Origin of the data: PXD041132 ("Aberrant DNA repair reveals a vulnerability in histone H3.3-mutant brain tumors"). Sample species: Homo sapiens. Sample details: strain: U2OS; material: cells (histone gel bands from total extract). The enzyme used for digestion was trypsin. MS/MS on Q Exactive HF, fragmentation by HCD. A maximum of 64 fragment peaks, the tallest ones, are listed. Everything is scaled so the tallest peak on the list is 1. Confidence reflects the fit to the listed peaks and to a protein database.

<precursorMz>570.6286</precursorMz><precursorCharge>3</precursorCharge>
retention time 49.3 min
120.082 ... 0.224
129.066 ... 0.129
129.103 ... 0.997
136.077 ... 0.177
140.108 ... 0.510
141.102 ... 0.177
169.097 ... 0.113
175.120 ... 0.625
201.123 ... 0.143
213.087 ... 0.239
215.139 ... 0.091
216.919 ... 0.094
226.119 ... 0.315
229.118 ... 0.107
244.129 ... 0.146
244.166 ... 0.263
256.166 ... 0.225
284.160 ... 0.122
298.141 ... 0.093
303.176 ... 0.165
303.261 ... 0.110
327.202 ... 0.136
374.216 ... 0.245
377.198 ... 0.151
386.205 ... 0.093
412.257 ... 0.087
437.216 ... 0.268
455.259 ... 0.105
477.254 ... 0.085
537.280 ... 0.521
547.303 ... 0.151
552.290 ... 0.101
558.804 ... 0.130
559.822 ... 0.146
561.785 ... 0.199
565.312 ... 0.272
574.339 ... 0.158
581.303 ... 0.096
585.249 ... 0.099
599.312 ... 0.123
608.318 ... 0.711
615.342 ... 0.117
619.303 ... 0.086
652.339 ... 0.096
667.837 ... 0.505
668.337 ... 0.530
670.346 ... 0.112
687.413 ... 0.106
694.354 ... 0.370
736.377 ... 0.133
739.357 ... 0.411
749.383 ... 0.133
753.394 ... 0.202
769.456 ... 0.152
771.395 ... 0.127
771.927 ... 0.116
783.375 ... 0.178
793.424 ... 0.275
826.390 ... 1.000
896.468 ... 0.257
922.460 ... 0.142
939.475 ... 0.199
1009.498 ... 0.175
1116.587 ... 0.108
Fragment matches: y1 +R 175.120, y3 +GA 303.176, y4 +A 374.216, y5 +Y 537.280, y6 +A 608.318, y7 +M 739.357, y8 +S 826.390, y9 +L 939.475, b2 +AK(+56.03) 256.166, b3 +A 327.202, b5 +GA 455.259, b7 +GS 599.312, b8 +A 670.346, b9 +T 771.395, b9(2+) 386.205, y9-NH3 922.460, y13-H2O(2+) 619.303, b7-H2O 581.303, b8-H2O 652.339, b9-H2O 753.394, b9-H2O(2+) 377.198, b11-H2O(2+) 477.254, int AG 129.066, int LS 201.123, int TL 215.139, imm(Y) 136.077
Best hit: AK(+56.03)AGAGSATLSMAYAGAR, probability 85%
Calculated monoisotopic mass: 1708.8567 Da
Error: +4.3 ppm
Bond coverage: 13 of 17
From protein: Malate dehydrogenase, mitochondrial (MDH2, P40926)
Residues: 240-257
Organism: Homo sapiens
Observed mass: 1708.864 Da
Residues whose order the peaks leave open: A1-K2, G4-A5, G6-S7, G16-A17